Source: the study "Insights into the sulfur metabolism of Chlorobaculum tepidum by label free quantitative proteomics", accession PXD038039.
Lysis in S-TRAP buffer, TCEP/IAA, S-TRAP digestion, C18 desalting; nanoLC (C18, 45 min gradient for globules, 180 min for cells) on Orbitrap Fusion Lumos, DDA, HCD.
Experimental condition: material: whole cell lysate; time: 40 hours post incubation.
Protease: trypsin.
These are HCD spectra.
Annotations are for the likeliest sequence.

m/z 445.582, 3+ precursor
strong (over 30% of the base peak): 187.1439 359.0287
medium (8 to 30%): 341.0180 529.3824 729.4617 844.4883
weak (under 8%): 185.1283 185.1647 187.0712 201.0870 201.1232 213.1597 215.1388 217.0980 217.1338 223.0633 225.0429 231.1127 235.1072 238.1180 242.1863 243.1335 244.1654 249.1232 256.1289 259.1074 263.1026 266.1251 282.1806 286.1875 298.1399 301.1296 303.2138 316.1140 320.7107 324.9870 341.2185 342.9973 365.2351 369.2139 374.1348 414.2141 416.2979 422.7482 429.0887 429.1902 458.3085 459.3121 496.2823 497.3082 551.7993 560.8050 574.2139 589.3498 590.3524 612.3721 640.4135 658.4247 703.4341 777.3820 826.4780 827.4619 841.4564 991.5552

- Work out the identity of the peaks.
  303.2138 y2+ +KR, 416.2979 y3+ +L, 529.3824 y4+ +I, 658.4247 y5+ +E, 729.4617 y6+ +A, 365.2351 y6++, 844.4883 y7+ +D, 422.7482 y7++, 991.5552 y8+ +F, 496.2823 y8++, 560.8050 y9++ +E, 215.1388 b2+ +TL, 286.1875 y2-NH3+, 640.4135 y5-H2O+, 320.7107 y5-H2O++, 826.4780 y7-H2O+, 827.4619 y7-NH3+, 551.7993 y9-H2O++, 187.1439 a2+, 316.1140 int. DAE

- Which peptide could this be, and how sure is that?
  TLEFDAEILKR, probability 99%

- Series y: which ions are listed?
  y2, y3, y4, y5, y6, y7, y8 and y9.

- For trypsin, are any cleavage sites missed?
  It contains 1, located after K10.